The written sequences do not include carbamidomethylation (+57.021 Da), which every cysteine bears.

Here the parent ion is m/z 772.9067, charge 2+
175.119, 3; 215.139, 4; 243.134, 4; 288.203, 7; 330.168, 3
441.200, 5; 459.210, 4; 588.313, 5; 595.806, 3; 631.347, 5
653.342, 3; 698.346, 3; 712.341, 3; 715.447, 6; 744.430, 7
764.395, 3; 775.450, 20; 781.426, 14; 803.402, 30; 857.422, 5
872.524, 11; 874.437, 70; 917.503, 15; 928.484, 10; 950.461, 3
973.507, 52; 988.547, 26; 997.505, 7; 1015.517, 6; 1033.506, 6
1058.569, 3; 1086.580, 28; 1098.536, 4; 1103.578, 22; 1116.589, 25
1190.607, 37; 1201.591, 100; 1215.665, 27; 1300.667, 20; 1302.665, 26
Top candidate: ELTDLVASQLQDGR - 90%
Elemental formula: C64H109N19O25; Intensity explained: 32%; Cleavages seen: 7 of 13; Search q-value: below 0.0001; Measured neutral mass: 1543.799 Da
Peak identities: 874.437 is y8, 973.507 is y9, 803.402 is y7, 1302.665 is y12, 441.200 is b4-H2O, 588.313 is y5, 215.139 is a2, 243.134 is b2, 459.210 is b4, 330.168 is internal-LTD, 175.119 is y1

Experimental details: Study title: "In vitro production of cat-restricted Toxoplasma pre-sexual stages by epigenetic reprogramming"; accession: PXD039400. The study covers Homo sapiens and Toxoplasma gondii RH. Sample conditions: strain: RH AP2XII-1 mAID / AP2XI-2 mAID; material: infected human foreskin fibroblast cells; genotype: AP2XII-1 and AP2XI-2 conditional double knockdown (auxin-inducible degron); treatment: indole-3-acetic acid (AP2 depletion); time: 48 h; medium: DMEM with 10% fetal bovine serum. Digestion of the proteins employed trypsin. Note that the instrument was Q Exactive HF.